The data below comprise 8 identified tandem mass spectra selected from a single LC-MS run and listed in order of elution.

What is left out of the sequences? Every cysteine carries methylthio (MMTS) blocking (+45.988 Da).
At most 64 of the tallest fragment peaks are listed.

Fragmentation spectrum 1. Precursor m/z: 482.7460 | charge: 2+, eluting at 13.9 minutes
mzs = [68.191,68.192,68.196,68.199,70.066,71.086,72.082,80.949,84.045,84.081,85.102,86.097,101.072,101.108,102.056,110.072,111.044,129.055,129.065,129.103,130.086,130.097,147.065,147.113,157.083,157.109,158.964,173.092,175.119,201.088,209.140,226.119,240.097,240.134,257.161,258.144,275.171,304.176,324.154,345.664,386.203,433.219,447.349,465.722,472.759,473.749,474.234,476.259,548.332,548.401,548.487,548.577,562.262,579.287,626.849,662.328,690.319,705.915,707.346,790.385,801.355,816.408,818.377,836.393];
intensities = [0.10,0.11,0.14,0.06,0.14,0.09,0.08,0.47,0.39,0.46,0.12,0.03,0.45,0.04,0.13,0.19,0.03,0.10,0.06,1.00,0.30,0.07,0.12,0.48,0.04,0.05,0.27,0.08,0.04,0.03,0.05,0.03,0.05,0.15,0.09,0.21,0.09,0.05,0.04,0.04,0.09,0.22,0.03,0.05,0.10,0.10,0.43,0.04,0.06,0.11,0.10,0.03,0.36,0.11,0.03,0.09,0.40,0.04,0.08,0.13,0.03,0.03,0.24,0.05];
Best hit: RFEEQQK
Match probability: 99%
Runners-up: none close
Bonds covered: 5 of 6
Identified fragments:
  84.05 imm(E-H2O)
  84.08 imm(K-NH3)
  101.07 imm(Q)
  101.11 imm(K)
  102.06 imm(E)
  129.10 y1-H2O
  130.09 y1-NH3
  147.11 y1
  257.16 y2-H2O
  258.14 y2-NH3
  275.17 y2
  304.18 b2
  345.66 b5++
  386.20 y3-NH3
  433.22 b3
  474.23 prec-NH3++
  562.26 b4
  662.33 a5
  690.32 b5
  790.39 a6
  801.36 b6-NH3
  818.38 b6

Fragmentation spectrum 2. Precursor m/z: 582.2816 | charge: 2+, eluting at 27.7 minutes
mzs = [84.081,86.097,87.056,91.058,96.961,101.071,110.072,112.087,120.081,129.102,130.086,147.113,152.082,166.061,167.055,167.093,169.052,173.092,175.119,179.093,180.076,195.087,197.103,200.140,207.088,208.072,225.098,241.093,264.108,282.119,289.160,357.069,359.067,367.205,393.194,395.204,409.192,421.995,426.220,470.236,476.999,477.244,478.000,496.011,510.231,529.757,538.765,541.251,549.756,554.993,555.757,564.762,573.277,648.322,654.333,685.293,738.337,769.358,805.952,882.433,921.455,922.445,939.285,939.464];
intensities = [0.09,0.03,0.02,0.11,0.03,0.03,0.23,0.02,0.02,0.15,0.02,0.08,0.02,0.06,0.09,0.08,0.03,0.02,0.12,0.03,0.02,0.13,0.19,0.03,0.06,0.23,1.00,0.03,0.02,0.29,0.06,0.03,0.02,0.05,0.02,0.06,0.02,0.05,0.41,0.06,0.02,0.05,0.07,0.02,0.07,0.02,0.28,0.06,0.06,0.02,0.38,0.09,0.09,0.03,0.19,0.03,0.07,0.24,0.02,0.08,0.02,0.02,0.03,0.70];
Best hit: SHGIDLDHNR
Match probability: 99%
Runners-up: none close
Bonds covered: 9 of 9
Identified fragments:
  86.10 imm(L/I)
  87.06 imm(N)
  110.07 imm(H)
  112.09 imm(R-NH3)
  167.09 internal HG-CO
  175.12 y1
  195.09 internal HG
  197.10 a2
  207.09 b2-H2O
  225.10 b2
  264.11 b3-H2O
  282.12 b3
  289.16 y2
  395.20 b4
  409.19 y3-NH3
  426.22 y3
  470.24 y8++
  510.23 b5
  529.76 y9-H2O++
  538.77 y9++
  541.25 y4
  573.28 prec-H2O++
  654.33 y5
  738.34 b7
  769.36 y6
  921.46 y8-H2O
  922.45 y8-NH3
  939.46 y8

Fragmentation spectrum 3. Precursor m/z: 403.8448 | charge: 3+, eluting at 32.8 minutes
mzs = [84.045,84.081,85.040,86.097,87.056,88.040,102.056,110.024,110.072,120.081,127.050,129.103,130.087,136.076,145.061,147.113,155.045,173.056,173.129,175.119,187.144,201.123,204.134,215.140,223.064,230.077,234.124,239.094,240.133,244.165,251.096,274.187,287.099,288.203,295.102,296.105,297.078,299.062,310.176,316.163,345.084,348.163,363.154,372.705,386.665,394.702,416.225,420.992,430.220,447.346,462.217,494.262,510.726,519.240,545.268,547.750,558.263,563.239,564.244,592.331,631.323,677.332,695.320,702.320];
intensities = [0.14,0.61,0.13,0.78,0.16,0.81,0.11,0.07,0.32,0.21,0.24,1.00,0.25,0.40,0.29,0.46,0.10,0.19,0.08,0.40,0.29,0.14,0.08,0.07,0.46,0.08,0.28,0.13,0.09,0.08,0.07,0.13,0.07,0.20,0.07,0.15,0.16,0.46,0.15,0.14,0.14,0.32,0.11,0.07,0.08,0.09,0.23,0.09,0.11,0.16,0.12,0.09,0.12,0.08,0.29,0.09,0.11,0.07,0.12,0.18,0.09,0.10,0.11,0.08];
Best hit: DGNDLHM(ox)TYK
Match probability: 99%
Runners-up: none close
Bonds covered: 7 of 9
Identified fragments:
  84.08 imm(K-NH3)
  86.10 imm(L/I)
  87.06 imm(N)
  88.04 a1
  110.07 imm(H)
  129.10 y1-H2O
  130.09 y1-NH3
  136.08 imm(Y)
  145.06 a2
  147.11 y1
  155.05 b2-H2O
  173.06 b2
  287.10 b3
  310.18 y2
  316.16 y5-CH4SO++
  348.16 y5++
  430.22 y7-CH4SO++
  462.22 y7++
  494.26 y4-CH4SO
  510.73 y8-NH3++
  519.24 y8++
  547.75 y9++
  558.26 y4
  631.32 y5-CH4SO
  695.32 y5

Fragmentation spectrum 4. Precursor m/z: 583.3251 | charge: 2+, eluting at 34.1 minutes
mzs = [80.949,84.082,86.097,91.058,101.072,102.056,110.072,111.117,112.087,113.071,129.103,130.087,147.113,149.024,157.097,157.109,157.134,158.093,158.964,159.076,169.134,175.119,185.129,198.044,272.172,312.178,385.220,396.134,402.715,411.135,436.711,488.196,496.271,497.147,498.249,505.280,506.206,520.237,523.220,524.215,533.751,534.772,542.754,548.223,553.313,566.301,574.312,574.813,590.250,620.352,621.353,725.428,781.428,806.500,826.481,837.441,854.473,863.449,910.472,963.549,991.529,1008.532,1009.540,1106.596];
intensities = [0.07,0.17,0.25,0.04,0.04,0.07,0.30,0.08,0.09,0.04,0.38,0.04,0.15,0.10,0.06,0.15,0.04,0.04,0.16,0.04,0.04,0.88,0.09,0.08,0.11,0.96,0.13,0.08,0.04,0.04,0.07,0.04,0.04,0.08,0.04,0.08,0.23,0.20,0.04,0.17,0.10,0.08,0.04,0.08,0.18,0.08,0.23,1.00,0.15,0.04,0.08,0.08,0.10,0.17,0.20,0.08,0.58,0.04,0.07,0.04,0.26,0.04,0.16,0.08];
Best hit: RVEILNEHR
Match probability: 99%
Runners-up: none close
Bonds covered: 6 of 8
Identified fragments:
  86.10 imm(L/I)
  102.06 imm(E)
  110.07 imm(H)
  112.09 imm(R-NH3)
  157.11 y1-H2O
  158.09 y1-NH3
  175.12 y1
  312.18 y2
  385.22 b3
  496.27 b8++
  505.28 y8++
  574.31 prec-H2O++
  574.81 prec-NH3++
  725.43 b6
  781.43 y6
  826.48 a7
  837.44 b7-NH3
  854.47 b7
  910.47 y7
  991.53 b8
  1009.54 y8

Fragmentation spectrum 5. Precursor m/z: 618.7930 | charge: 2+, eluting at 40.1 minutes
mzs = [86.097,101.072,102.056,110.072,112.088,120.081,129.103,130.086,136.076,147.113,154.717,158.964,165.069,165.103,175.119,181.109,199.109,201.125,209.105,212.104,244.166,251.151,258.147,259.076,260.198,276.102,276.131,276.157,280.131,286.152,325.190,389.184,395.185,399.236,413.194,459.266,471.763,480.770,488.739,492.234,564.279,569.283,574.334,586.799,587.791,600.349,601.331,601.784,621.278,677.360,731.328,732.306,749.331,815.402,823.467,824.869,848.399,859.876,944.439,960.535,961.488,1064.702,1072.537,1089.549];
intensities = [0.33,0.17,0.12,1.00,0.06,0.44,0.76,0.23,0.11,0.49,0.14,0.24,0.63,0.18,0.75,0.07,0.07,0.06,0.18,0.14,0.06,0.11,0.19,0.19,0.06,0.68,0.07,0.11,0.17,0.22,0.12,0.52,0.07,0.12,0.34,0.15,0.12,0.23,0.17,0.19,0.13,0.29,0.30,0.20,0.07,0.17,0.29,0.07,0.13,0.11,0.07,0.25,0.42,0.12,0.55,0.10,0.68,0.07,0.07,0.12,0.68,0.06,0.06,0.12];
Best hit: M(ox)QLVQESEEK
Match probability: 99%
Runners-up: none close
Bonds covered: 8 of 9
Identified fragments:
  86.10 imm(L/I)
  101.07 imm(Q)
  102.06 imm(E)
  129.10 y1-H2O
  130.09 y1-NH3
  147.11 y1
  212.10 b2-CH4SO
  258.15 y2-H2O
  259.08 b2-NH3
  276.10 b2
  276.16 y2
  325.19 b3-CH4SO
  389.18 b3
  492.23 y4
  586.80 prec-CH4SO++
  621.28 y5
  731.33 y6-H2O
  732.31 y6-NH3
  749.33 y6
  848.40 y7
  961.49 y8
  1072.54 y9-NH3
  1089.55 y9

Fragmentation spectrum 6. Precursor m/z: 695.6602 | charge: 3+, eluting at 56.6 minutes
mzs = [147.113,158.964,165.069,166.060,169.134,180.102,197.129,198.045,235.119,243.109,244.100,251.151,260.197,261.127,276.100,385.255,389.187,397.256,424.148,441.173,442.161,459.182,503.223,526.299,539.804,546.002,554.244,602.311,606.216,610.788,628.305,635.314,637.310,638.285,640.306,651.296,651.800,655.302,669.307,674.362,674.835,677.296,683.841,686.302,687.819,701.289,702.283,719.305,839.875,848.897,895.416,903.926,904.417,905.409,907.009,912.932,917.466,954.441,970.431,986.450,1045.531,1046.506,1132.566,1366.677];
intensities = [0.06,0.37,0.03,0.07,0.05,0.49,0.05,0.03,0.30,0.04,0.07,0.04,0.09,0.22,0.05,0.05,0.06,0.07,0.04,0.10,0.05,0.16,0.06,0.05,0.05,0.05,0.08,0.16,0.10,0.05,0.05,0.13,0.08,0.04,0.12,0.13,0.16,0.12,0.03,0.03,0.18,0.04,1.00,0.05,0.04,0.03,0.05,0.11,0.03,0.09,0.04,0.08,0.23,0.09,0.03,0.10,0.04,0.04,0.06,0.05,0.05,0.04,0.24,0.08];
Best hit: IM(ox)QNTDPHSQEYVEHLK
Match probability: 99%
Runners-up: none close
Bonds covered: 13 of 16
Identified fragments:
  147.11 y1
  197.13 b2-CH4SO
  235.12 internal PH
  243.11 internal QN
  251.15 internal HL
  260.20 y2
  261.13 b2
  276.10 internal M(ox)Q
  389.19 b3
  397.26 y3
  459.18 internal QNTD
  503.22 b4
  526.30 y4
  635.31 y10++
  655.30 b6-CH4SO
  674.84 y11-H2O++
  683.84 y11++
  701.29 b6-H2O
  702.28 b6-NH3
  719.31 b6
  848.90 y14++
  903.93 y15-H2O++
  904.42 y15-NH3++
  912.93 y15++
  917.47 y7
  986.45 y16++
  1045.53 y8
  1132.57 y9
  1366.68 y11

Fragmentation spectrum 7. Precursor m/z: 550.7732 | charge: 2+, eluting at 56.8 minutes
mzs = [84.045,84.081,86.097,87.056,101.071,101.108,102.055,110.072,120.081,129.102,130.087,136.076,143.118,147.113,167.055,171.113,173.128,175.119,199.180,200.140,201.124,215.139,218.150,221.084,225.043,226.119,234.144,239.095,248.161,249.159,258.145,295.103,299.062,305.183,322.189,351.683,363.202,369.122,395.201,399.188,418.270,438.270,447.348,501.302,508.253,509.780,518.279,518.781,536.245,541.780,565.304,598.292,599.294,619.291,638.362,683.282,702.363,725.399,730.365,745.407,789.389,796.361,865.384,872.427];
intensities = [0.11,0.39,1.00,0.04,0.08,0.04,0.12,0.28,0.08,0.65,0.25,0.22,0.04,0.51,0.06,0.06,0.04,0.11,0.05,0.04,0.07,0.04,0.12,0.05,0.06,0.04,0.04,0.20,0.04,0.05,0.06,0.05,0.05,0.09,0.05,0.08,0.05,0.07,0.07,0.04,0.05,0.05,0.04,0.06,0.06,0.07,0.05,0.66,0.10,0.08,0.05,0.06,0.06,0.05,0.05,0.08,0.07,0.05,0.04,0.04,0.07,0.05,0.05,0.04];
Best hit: (pyro)-QSLSHM(ox)LSAK
Match probability: 99%
Runners-up: none close
Bonds covered: 7 of 9
Identified fragments:
  84.05 a1
  84.08 imm(K-NH3)
  86.10 imm(L/I)
  101.07 imm(Q)
  101.11 imm(K)
  110.07 imm(H)
  129.10 y1-H2O
  130.09 y1-NH3
  147.11 y1
  200.14 y2-H2O
  201.12 y2-NH3
  218.15 y2
  305.18 y3
  351.68 y6++
  363.20 y7-CH4SO++
  395.20 y7++
  399.19 b4
  418.27 y4
  501.30 y5-CH4SO
  508.25 a5
  536.25 b5
  565.30 y5
  638.36 y6-CH4SO
  683.28 b6
  702.36 y6
  725.40 y7-CH4SO
  789.39 y7
  796.36 b7
  865.38 b8-H2O

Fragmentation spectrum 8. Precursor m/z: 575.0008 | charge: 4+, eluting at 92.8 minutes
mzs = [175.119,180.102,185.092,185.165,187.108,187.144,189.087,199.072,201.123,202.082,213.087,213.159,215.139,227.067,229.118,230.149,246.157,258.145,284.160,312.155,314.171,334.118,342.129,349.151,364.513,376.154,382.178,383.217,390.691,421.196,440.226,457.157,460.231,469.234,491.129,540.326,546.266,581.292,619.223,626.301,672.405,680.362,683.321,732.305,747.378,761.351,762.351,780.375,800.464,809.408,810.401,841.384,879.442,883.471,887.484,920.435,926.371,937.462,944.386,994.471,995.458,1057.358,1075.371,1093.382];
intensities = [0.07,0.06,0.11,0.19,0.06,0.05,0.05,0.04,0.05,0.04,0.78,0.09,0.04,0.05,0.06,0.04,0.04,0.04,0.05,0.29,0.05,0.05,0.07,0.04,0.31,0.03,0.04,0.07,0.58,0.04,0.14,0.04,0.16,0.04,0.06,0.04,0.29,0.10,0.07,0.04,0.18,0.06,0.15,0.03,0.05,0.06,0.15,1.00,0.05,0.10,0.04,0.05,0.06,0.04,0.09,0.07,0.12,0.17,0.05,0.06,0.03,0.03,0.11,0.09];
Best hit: EDETKPEDCIPDVPGNEHAR
Match probability: 99%
Runners-up: none close
Bonds covered: 11 of 19
Identified fragments:
  175.12 y1
  185.09 internal PD-CO
  213.09 internal PD
  227.07 b2-H2O
  230.15 internal TK
  246.16 y2
  312.16 internal PDV
  342.13 internal PED
  364.51 y10+++
  382.18 y7-NH3++
  383.22 y3
  390.69 y7++
  440.23 y8++
  457.16 b4-H2O
  491.13 internal PEDC
  546.27 y10++
  626.30 y5
  683.32 y6
  780.38 y7
  879.44 y8
  926.37 b8-H2O
  944.39 b8
  994.47 y9
  1075.37 b9-H2O
  1093.38 b9

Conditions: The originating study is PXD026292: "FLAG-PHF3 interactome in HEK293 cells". The biological source of the sample is Homo sapiens. Sample conditions: strain: HEK293T; material: cells (anti-FLAG immunoprecipitate); treatment: empty vector control; time: 48 h after transfection; extract: glycine eluate, trypsin digest. The enzyme used for digestion was trypsin. The spectra come from Q Exactive, and fragmentation was by HCD.